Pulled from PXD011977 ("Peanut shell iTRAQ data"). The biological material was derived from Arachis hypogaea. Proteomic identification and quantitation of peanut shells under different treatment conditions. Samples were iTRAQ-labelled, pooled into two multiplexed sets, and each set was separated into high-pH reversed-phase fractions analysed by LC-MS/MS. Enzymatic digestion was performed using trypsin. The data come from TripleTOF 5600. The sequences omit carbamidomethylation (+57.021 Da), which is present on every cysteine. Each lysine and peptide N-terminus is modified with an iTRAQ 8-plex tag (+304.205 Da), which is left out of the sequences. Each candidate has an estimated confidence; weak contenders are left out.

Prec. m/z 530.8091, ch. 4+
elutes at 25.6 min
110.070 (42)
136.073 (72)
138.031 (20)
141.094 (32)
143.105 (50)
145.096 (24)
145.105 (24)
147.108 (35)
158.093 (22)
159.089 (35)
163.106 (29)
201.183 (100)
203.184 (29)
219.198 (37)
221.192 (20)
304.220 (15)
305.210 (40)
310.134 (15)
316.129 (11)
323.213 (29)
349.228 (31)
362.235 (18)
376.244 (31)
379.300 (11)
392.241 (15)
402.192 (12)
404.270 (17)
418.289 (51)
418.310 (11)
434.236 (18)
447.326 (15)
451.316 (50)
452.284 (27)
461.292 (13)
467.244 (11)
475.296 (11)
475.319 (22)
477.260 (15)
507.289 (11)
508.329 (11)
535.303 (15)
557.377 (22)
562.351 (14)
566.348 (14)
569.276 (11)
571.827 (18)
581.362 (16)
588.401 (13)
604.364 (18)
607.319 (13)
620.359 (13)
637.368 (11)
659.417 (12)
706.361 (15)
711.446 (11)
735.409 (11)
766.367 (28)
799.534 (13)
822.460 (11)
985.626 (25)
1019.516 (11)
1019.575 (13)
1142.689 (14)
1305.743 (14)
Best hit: IYVANVPPDLPADK (probable, 90%)
Formula: C84[13C]14H158N22[15N]2O27
Calculated monoisotopic mass: 2119.2139 Da
Mass error: -3.1 ppm
Matched intensity: 15%
Backbone bonds with an ion: 4 of 13
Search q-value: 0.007
Residues whose order the peaks leave open: V3-A12
Annotation: {"136.073": "Imm-Y", "418.289": "b1", "451.316": "y1", "566.348": "y2", "581.362": "b2", "620.359": "y3-NH3"}